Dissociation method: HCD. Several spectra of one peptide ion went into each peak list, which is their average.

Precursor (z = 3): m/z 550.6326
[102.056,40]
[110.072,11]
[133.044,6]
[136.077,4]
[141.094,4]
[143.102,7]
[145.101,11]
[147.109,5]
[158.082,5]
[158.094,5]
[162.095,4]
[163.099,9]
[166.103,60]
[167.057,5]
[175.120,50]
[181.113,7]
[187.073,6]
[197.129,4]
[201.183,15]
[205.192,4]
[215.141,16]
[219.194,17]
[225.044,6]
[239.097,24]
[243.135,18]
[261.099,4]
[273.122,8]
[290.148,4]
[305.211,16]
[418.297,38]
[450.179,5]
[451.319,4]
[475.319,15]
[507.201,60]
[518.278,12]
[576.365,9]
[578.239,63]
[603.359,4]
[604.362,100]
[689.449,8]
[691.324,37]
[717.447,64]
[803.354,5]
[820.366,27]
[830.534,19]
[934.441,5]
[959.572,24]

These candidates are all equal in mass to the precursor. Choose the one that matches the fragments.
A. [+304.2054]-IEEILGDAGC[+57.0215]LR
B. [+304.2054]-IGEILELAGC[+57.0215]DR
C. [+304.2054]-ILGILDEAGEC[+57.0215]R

The answer is [+304.2054]-IGEILELAGC[+57.0215]DR, option B. Ion matches (b and y): 4 for A, 13 for B and 2 for C.

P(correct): 99%
Peaks accounted for: 102.06 = Imm-E, 133.04 = Imm-C(cam), 158.09 = y1-17, 175.12 = y1, 187.07 = int GE, 215.14 = int EI-28, 243.14 = int EI, 273.12 = y2-17, 290.15 = y2, 305.21 = whole tag, 418.30 = b1, 450.18 = y3, 475.32 = b2, 507.20 = y4, 576.37 = a3, 578.24 = y5, 604.36 = b3, 689.45 = a4, 691.32 = y6, 717.45 = b4, 820.37 = y7, 830.53 = b5, 959.57 = b6